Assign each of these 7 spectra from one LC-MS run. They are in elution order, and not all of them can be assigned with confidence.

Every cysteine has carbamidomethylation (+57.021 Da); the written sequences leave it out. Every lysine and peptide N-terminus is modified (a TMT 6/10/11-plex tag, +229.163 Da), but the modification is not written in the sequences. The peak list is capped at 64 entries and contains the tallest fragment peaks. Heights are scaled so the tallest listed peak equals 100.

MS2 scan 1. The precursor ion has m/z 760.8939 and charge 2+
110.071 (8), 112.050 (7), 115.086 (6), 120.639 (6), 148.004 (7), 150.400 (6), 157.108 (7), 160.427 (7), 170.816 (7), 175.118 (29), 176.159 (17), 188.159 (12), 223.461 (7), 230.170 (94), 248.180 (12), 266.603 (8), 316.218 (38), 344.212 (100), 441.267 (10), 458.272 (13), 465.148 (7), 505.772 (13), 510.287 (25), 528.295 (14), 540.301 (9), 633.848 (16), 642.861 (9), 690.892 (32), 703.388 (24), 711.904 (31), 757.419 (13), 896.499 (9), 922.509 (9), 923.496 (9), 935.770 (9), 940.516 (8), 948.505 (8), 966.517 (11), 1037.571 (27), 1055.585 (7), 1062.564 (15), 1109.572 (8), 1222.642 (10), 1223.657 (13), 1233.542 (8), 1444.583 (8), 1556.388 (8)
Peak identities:
ion	m/z
y1+	175.118
y4+	458.272
b1+	344.212
b2+	441.267
y1-H2O+	157.108
y8-NH3+	896.499
y10-H3PO4++	540.301
b3-H3PO4+	510.287
a1+	316.218
parent-H3PO4++	711.904
cleaved tag	230.170
Best candidate: NPS(+79.97)PTTRPVSR, probability 0.45; NPSPTTRPVS(+79.97)R, probability 0.20; NPSPT(+79.97)TRPVSR, probability 0.20; NPSPTT(+79.97)RPVSR, probability 0.15
Positional isomers that this scan does not fully resolve.
Observed mass: 1519.773 Da

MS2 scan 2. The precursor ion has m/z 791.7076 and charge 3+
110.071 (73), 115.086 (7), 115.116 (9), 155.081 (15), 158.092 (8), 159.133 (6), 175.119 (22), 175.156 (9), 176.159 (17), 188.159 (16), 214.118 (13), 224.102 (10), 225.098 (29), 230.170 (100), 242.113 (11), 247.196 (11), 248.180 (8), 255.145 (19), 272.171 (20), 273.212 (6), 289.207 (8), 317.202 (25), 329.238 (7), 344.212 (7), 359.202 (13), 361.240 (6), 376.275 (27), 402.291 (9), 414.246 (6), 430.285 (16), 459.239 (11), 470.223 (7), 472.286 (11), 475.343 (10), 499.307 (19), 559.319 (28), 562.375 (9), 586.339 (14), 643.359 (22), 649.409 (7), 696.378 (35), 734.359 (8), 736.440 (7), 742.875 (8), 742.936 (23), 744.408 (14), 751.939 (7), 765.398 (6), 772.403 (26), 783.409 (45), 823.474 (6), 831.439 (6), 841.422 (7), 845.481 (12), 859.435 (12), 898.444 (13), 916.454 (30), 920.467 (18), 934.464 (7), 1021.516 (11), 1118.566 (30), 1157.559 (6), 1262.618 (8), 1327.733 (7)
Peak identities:
ion	m/z
y1+	175.119
y2+	272.171
y3+	359.202
y4+	472.286
y5+	559.319
y6+	696.378
y7+	783.409
y8+	920.467
y9+	1021.516
y10+	1118.566
y12+	1262.618
b1+	317.202
b2+	430.285
y1-NH3+	158.092
y2-NH3+	255.145
y7-H2O+	765.398
b3-H3PO4+	499.307
b4-H3PO4+	586.339
b5-H3PO4+	643.359
b6-H3PO4+	772.403
b7-H3PO4+	859.435
b8-H3PO4+	916.454
b11-H3PO4+	1157.559
a1+	289.207
a2+	402.291
int GP	155.081
int SGP-H2O	224.102
int HS	225.098
int SGP	242.113
H immonium	110.071
cleaved tag	230.170
Best candidate: SLS(+79.97)SGESGPGSPTHSHSLSPR, probability 0.60; SLSS(+79.97)GESGPGSPTHSHSLSPR, probability 0.25; SLSSGESGPGS(+79.97)PTHSHSLSPR, probability 0.10; SLSSGES(+79.97)GPGSPTHSHSLSPR, probability 0.05
Positional isomers that this scan does not fully resolve.
Observed mass: 2372.101 Da

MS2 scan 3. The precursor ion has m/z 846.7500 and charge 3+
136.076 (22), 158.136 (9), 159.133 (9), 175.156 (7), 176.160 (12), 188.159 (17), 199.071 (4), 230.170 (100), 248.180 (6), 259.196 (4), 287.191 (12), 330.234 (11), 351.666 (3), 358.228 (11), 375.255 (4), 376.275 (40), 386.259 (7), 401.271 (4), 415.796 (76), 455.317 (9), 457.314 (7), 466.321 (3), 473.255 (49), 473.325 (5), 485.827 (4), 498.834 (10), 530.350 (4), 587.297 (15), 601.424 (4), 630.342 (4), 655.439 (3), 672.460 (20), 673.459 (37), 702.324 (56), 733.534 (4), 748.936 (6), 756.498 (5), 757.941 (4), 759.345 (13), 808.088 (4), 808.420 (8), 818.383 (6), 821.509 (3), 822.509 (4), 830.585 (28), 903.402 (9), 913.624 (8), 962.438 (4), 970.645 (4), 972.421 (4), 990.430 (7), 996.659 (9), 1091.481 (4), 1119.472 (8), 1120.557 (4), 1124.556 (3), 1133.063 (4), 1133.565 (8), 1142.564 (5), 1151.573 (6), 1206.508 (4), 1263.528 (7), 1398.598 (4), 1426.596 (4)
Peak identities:
ion	m/z
y1+	376.275
y2+	733.534
y3+	830.585
y3++	415.796
b1+	287.191
b2+	358.228
b3+	473.255
b4+	587.297
b5+	702.324
b6+	759.345
b8+	903.402
b9+	990.430
b10+	1119.472
b11+	1206.508
b12+	1263.528
b13+	1426.596
y4-H3PO4+	913.624
y4-H3PO4++	457.314
b9-H2O+	972.421
a1+	259.196
a2+	330.234
a9+	962.438
a10+	1091.481
a13+	1398.598
int PK	455.317
Y immonium	136.076
cleaved tag	230.170
Best candidate: GADNDGSGSESGYTT(+79.97)PKK, probability 0.95
PTMs: phosphorylation on T15 | Matched intensity: 66% | Observed mass: 2537.228 Da

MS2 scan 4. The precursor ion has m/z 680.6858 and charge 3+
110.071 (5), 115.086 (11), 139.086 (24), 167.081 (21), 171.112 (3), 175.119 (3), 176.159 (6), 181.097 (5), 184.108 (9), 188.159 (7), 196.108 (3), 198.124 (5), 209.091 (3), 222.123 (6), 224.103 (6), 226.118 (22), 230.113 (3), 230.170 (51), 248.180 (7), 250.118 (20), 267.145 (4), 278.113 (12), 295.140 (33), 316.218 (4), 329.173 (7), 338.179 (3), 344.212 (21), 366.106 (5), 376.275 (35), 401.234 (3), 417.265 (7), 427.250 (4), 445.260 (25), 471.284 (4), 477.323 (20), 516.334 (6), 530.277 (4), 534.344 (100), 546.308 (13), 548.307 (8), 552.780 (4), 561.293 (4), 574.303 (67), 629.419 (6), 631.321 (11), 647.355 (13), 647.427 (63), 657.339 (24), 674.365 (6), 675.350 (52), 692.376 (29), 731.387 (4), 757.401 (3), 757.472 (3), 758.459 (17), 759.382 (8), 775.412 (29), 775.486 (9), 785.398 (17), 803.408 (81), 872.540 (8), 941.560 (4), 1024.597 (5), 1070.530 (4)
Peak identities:
ion	m/z
y1+	376.275
y2+	477.323
y3+	534.344
y4+	647.427
y5+	775.486
y6+	872.540
b1+	344.212
b2+	445.260
b3+	574.303
b4+	675.350
b5+	803.408
y3-H2O+	516.334
y4-H2O+	629.419
y5-H2O+	757.472
y5-NH3+	758.459
y7-H3PO4+	941.560
y7-H3PO4++	471.284
b2-H2O+	427.250
b4-H2O+	657.339
b5-H2O+	785.398
b8-H3PO4+	1070.530
a1+	316.218
a2+	417.265
a3+	546.308
a4+	647.355
a5+	775.412
int LG	171.112
int QP-CO	198.124
int QP	226.118
int TQ	230.113
int PTS(+79.97)	366.106
cleaved tag	230.170
Best candidate: NTETQPTS(+79.97)PQLGTK, probability 0.95; NTETQPT(+79.97)SPQLGTK, probability 0.05
Positional isomers that this scan does not fully resolve.
PTMs: phosphorylation on S8 | Matched intensity: 72% | Observed mass: 2039.036 Da

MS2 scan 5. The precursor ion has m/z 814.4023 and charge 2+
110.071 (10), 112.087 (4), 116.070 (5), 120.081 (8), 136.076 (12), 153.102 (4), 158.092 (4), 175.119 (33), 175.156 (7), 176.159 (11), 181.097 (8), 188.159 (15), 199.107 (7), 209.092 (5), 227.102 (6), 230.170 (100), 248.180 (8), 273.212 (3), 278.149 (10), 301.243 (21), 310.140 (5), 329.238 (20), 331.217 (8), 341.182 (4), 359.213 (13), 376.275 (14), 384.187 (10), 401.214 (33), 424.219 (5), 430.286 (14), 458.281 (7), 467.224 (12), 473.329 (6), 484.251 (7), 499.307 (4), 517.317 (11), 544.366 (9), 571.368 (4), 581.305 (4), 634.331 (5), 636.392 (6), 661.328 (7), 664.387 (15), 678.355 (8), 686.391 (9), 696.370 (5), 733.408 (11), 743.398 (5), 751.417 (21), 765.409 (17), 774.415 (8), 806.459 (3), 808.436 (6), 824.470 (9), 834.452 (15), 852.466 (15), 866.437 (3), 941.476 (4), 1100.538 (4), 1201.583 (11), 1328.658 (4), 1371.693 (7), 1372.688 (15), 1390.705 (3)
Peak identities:
ion	m/z
y1+	175.119
y3+	401.214
b1+	329.238
b2+	430.286
b3+	517.317
b4+	664.387
b5+	751.417
b6+	852.466
y1-NH3+	158.092
y3-NH3+	384.187
y4-H3PO4+	484.251
y5-H3PO4+	581.305
y6-H3PO4+	678.355
y8-H3PO4+	866.437
y10-H3PO4+	1100.538
y11-H3PO4+	1201.583
b3-H2O+	499.307
b5-H2O+	733.408
b6-H2O+	834.452
a1+	301.243
a4+	636.392
a6+	824.470
parent-H3PO4++	765.409
int TP-H2O	181.097
int TP	199.107
int PE-H2O	209.092
int PE	227.102
R-NH3 immonium	112.087
F immonium	120.081
cleaved tag	230.170
Best candidate: VTSFSTPPT(+79.97)PER, probability 0.99
PTMs: phosphorylation on T9 | Matched intensity: 63% | Observed mass: 1626.790 Da

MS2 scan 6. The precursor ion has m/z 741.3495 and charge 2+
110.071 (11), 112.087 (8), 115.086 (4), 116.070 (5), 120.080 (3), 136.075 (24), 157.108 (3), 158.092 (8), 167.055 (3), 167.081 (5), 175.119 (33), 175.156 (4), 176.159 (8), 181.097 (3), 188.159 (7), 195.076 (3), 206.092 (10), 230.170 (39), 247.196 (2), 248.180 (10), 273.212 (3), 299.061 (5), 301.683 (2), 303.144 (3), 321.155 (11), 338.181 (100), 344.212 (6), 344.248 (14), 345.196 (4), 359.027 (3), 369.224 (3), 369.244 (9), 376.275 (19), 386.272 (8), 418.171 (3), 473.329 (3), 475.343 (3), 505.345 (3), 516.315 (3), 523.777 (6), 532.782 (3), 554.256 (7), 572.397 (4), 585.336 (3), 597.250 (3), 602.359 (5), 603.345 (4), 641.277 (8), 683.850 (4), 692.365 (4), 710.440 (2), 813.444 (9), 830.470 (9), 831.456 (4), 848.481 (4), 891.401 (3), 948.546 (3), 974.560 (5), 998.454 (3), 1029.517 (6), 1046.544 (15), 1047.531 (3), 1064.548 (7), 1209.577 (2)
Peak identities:
ion	m/z
y1+	175.119
y2+	338.181
b1+	386.272
b5+	848.481
y1-H2O+	157.108
y1-NH3+	158.092
y2-NH3+	321.155
y8-H3PO4+	998.454
b2-NH3+	516.315
b3-H2O+	602.359
b3-NH3+	603.345
b5-H2O+	830.470
b5-NH3+	831.456
b7-H3PO4+	1046.544
b7-H3PO4++	523.777
a2+	505.345
parent-H3PO4++	692.365
R-NH3 immonium	112.087
F immonium	120.080
Y immonium	136.075
cleaved tag	230.170
Best candidate: RFSLDT(+79.97)DYR, probability 0.85; RFS(+79.97)LDTDYR, probability 0.15
Positional isomers that this scan does not fully resolve.
PTMs: phosphorylation on T6 | Matched intensity: 56% | Observed mass: 1480.684 Da

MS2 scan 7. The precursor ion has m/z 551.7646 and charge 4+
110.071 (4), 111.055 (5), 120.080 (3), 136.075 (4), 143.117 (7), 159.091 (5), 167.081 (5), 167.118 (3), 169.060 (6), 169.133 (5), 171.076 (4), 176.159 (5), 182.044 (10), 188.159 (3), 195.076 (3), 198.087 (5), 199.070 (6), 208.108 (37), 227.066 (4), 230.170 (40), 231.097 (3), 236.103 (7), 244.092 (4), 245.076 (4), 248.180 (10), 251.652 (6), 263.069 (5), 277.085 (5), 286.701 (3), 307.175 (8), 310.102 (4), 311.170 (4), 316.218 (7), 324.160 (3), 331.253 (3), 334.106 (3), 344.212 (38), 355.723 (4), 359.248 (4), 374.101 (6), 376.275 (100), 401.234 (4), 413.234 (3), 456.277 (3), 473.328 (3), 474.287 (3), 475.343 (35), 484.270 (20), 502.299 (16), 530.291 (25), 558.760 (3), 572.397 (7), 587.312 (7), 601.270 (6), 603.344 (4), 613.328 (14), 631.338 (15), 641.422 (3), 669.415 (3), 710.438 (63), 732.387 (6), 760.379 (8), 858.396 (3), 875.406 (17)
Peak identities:
ion	m/z
y1+	376.275
y2+	475.343
y3+	572.397
y3++	286.701
b1+	344.212
b2+	530.291
b3+	631.338
b4+	760.379
b5+	875.406
y1-NH3+	359.248
y4-H3PO4+	641.422
b3-H2O+	613.328
a1+	316.218
a2+	502.299
a3+	603.344
a4+	732.387
int ED-H2O	227.066
int TE	231.097
int EGG	244.092
int ED	245.076
int DM(+15.99)	263.069
int M(+15.99)E	277.085
int M(+15.99)EG	334.106
W immonium	159.091
cleaved tag	230.170
Best candidate: NWTEDM(+15.99)EGGISS(+79.97)PVK, probability 0.80; NWTEDM(+15.99)EGGIS(+79.97)SPVK, probability 0.20
Positional isomers that this scan does not fully resolve.
Observed mass: 2203.029 Da

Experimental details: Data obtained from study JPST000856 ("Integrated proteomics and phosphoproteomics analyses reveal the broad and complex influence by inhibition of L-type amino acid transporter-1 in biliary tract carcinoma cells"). This sample is of Homo sapiens origin. Conditions of this sample: strain: KKU-100; material: biliary tract cancer cells; extract: IMAC phosphopeptide enrichment. Enzyme used for proteolysis: trypsin. The mass spectrometer used for acquisition was Q Exactive.